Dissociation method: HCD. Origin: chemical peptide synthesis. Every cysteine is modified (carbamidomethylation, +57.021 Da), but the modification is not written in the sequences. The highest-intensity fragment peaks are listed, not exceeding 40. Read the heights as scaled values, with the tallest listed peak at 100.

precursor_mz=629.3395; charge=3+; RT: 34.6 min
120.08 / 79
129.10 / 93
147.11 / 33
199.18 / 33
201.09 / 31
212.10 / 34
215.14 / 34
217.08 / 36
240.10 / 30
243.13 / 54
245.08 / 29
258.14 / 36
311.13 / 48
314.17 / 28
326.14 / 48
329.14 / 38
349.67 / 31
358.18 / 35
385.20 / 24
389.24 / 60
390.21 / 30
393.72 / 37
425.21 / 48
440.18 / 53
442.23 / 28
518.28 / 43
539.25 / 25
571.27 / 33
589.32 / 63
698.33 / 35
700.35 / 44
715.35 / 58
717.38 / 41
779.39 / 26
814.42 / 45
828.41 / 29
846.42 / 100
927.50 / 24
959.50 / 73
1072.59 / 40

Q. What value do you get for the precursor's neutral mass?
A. 1884.997 Da, found by subtracting 1.00728 from the m/z and multiplying the difference by 3.

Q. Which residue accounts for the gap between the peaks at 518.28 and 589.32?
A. Observed 71.04, residue mass 71.04, matched to alanine (A).

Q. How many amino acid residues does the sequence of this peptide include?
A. 16 residues.

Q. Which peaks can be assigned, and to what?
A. 147.11 is y1 | 389.24 is y3 | 518.28 is y4 | 589.32 is y5 | 717.38 is y6 | 846.42 is y7 | 959.50 is y8 | 1072.59 is y9 | 715.35 is b6 | 358.18 is b6^2+ | 814.42 is b7 | 927.50 is b8 | 129.10 is y1-18 | 258.14 is y2-18 | 700.35 is y6-17 | 828.41 is y7-18 | 698.33 is b6-17 | 349.67 is b6-17^2+ | 201.09 is int AE | 212.10 is int NP | 215.14 is int IE-28 | 243.13 is int IE | 311.13 is int EQA-18 | 314.17 is int AEL | 326.14 is int NPN | 329.14 is int EQA | 425.21 is int PNNV | 442.23 is int IEQA | 120.08 is imm F

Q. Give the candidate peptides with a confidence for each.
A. FKNPNNVLIEQAELEK
ID confidence: 99%

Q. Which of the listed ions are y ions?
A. y1, y3, y4, y5, y6, y7, y8 and y9.